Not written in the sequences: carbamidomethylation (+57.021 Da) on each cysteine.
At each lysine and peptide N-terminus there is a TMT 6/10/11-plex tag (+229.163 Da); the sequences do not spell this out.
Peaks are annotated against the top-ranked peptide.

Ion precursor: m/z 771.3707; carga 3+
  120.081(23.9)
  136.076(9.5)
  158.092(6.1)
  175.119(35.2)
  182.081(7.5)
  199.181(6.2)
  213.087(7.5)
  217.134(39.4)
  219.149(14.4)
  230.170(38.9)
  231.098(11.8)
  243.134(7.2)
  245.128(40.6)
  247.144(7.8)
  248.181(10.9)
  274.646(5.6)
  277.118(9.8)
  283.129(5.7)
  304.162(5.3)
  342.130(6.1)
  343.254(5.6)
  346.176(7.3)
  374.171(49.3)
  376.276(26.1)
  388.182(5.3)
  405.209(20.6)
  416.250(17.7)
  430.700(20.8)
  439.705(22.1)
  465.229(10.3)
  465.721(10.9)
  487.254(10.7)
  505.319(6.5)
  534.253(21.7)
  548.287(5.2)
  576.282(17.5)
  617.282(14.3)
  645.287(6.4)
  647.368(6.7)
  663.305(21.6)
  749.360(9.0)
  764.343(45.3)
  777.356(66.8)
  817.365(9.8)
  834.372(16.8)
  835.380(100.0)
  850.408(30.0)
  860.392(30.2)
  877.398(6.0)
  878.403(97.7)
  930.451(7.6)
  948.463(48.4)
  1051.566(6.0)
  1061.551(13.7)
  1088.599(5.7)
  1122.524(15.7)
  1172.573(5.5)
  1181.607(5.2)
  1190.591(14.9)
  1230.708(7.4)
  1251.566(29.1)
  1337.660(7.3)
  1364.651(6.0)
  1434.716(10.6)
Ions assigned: 120.081 -> imm F; 158.092 -> y(1)-NH3; 175.119 -> y(1); 213.087 -> int TE-H2O; 217.134 -> int PF-CO; 230.170 -> intact tag; 231.098 -> int TE; 243.134 -> int EL; 245.128 -> int PF; 277.118 -> int FE; 304.162 -> y(2); 346.176 -> int TPF; 374.171 -> int PFE; 388.182 -> y(3)-NH3; 405.209 -> y(3); 416.250 -> b(1); 487.254 -> int PFEL; 534.253 -> y(4); 548.287 -> a(2); 576.282 -> b(2); 645.287 -> y(5)-H2O; 749.360 -> a(4); 764.343 -> y(6); 777.356 -> b(4); 817.365 -> y(7)-H2O; 835.380 -> y(7); 850.408 -> a(5); 860.392 -> b(5)-H2O; 878.403 -> b(5); 930.451 -> y(8)-H2O; 948.463 -> y(8); 1061.551 -> y(9); 1122.524 -> b(7); 1172.573 -> y(10)-H2O; 1190.591 -> y(10); 1251.566 -> b(8); 1337.660 -> y(11); 1364.651 -> b(9); 1434.716 -> y(12)
Ranked matches:
1. WCSNTPFELIATEETER (99%)
Modifications: only the fixed ones
Intensity explained: 78%
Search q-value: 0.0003
Organism: Homo sapiens
Observed mass: 2311.090 Da

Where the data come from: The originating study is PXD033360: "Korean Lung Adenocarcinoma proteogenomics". The sample originates from Homo sapiens. Conditions of this sample: material: lung tissue; clinical group: never-smoker lung adenocarcinoma without EGFR or ALK alteration; extract: tryptic peptides, high-pH reversed-phase fraction, global proteome; fraction: 15. The proteins underwent trypsin digestion. The measurements used Q Exactive as the mass spectrometer and HCD for fragmentation.